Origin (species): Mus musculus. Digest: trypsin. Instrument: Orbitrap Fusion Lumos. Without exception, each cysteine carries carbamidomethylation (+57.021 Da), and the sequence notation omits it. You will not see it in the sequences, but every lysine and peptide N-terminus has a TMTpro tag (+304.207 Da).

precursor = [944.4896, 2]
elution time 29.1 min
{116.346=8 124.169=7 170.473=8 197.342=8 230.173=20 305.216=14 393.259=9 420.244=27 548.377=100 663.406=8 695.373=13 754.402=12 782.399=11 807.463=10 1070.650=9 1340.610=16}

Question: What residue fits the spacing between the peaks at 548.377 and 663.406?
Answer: Observed 115.029, residue mass 115.027, matched to aspartate (D).

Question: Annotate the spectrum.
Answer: 548.377 y2, 663.406 y3, 807.463 y5, 420.244 b1, 695.373 b4, 782.399 b5, 1340.610 b11, 305.216 cleaved tag

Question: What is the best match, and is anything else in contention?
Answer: {"DAGFSSPDGSDPK": "firm, 99%"}